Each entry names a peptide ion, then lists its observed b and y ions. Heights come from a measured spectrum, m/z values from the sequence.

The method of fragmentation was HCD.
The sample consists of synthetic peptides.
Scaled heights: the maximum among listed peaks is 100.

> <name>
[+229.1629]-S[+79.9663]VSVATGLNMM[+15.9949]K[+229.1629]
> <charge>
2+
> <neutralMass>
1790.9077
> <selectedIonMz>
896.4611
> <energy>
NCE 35
376.276   100.0 [y1]
397.169   61.0 [b1]
523.311   13.0 [y2]
654.352   16.0 [y3]
682.337   10.0 [b4]
753.375   13.0 [b5]
768.395   8.0 [y4]
938.500   10.0 [y6]
1039.548   14.0 [y7]
1110.585   16.0 [y8]
1296.685   11.0 [y10]
END

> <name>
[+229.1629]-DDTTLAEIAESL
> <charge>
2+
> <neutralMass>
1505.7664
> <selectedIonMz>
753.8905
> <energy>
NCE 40
132.102   13.0 [y1]
219.134   19.0 [y2]
345.197   5.0 [b1]
460.224   16.0 [b2]
561.272   8.0 [b3]
662.319   53.0 [b4]
775.404   58.0 [b5]
846.441   57.0 [b6]
975.483   100.0 [b7]
1088.567   5.0 [b8]
END

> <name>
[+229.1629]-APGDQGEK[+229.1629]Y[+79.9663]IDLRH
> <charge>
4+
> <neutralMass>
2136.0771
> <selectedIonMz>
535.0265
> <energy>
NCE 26
156.077   9.0 [y1]
213.135   11.0 [y3²⁺]
270.648   4.0 [y4²⁺]
301.207   25.0 [b1]
312.178   3.0 [y2]
327.190   6.0 [y5²⁺]
418.558   8.0 [y7³⁺]
425.262   20.0 [y3]
448.705   5.0 [y6²⁺]
455.282   29.0 [b3]
461.573   9.0 [y8³⁺]
480.580   24.0 [y9³⁺]
523.266   12.0 [y10³⁺]
540.289   29.0 [y4]
561.608   4.0 [y11³⁺]
570.308   61.0 [b4]
621.348   13.0 [b8²⁺]
627.334   44.0 [y7²⁺]
653.373   12.0 [y5]
661.343   19.0 [b13³⁺]
691.855   15.0 [y8²⁺]
698.367   20.0 [b5]
720.366   100.0 [y9²⁺]
742.863   10.0 [b9²⁺]
755.389   10.0 [b6]
784.395   3.0 [y10²⁺]
799.405   2.0 [b10²⁺]
856.918   9.0 [b11²⁺]
884.431   2.0 [b7]
896.403   8.0 [y6]
END

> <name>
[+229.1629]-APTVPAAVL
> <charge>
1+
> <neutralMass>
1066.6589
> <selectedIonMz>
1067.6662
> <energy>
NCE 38
231.170   2.0 [y2]
301.207   100.0 [b1]
302.207   1.0 [y3]
398.260   10.0 [b2]
470.297   12.0 [y5]
499.308   90.0 [b3]
569.366   2.0 [y6]
598.376   47.0 [b4]
695.429   2.0 [b5]
766.466   10.0 [b6]
837.503   8.0 [b7]
936.572   2.0 [b8]
END

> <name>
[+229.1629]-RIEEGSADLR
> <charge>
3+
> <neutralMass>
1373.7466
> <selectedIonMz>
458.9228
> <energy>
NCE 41
175.119   41.0 [y1]
193.639   6.0 [b1²⁺]
288.203   100.0 [y2]
314.703   9.0 [b3²⁺]
379.224   4.0 [b4²⁺]
386.271   2.0 [b1]
403.230   4.0 [y3]
407.735   5.0 [b5²⁺]
451.251   12.0 [b6²⁺]
474.267   3.0 [y4]
486.769   6.0 [b7²⁺]
544.283   28.0 [b8²⁺]
561.299   4.0 [y5]
618.321   9.0 [y6]
628.398   1.0 [b3]
747.363   4.0 [y7]
757.441   1.0 [b4]
814.462   2.0 [b5]
876.406   2.0 [y8]
901.494   3.0 [b6]
972.531   1.0 [b7]
989.490   2.0 [y9]
1087.558   1.0 [b8]
END

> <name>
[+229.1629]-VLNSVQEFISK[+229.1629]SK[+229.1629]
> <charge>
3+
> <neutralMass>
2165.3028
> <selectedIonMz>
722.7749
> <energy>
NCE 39
329.239   81.8 [b1]
376.276   100.0 [y1]
442.323   45.4 [b2]
454.302   36.4 [y4²⁺]
463.308   36.4 [y2]
510.845   27.3 [y5²⁺]
556.366   27.3 [b3]
584.379   36.4 [y6²⁺]
643.398   45.4 [b4]
648.900   9.1 [y7²⁺]
712.929   36.4 [y8²⁺]
742.466   36.4 [b5]
762.464   18.2 [y9²⁺]
805.980   36.4 [y10²⁺]
820.566   18.2 [y3]
852.508   9.1 [b11²⁺]
863.001   27.3 [y11²⁺]
870.525   27.3 [b6]
896.024   9.1 [b12²⁺]
907.598   45.4 [y4]
919.543   54.5 [y12²⁺]
999.567   27.3 [b7]
1020.682   27.3 [y5]
END

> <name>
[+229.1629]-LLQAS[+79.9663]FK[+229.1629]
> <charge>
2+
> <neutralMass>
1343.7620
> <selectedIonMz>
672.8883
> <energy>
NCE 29
343.254   97.0 [b1]
376.276   53.0 [y1]
456.338   79.0 [b2]
523.344   100.0 [y2]
584.397   59.0 [b3]
690.343   9.0 [y3]
761.380   6.0 [y4]
1002.522   9.0 [y6]
END